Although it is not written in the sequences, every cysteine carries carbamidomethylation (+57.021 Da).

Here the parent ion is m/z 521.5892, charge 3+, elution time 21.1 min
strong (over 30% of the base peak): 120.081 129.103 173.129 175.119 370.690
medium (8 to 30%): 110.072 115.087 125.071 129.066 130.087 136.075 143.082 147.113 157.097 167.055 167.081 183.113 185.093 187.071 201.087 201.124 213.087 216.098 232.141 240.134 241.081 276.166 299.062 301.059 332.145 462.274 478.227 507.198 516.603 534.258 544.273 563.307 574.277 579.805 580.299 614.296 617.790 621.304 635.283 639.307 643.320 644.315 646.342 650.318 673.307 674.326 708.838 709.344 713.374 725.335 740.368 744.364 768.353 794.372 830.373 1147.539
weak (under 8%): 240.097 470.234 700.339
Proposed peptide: LSQSPDSNLCDKAK
Conf.: confident, 99%
Elemental formula: C63H107N19O25S
Mass error: +3.3 ppm
Bond coverage: 7 of 13
Taxon: Homo sapiens
Precursor neutral mass: 1561.746 Da
Residues whose order the peaks leave open: P5-L9, C10-K12
Labelled peaks:
y_1-H2O 129.10
y_1-NH3 130.09
y_1 147.11
a_2 173.13
b_2-H2O 183.11
b_2 201.12
y_10^2 574.28
y_11^2 617.79
y_5 621.30
b_12^2 673.31
y_13^2 725.34
y_10 1147.54

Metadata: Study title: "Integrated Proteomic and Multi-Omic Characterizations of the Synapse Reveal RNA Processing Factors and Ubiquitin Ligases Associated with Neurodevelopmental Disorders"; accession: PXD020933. The study's record names Homo sapiens and Mus musculus. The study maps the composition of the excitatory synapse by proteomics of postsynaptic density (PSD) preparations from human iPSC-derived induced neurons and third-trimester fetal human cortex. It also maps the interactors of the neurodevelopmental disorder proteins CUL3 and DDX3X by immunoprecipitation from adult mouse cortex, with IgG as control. Experimental condition: strain: hiPSC-derived induced neurons; material: induced neurons; time: 3 weeks; extract: postsynaptic density fraction. Cleavage enzyme: trypsin. Setup: Q Exactive, HCD.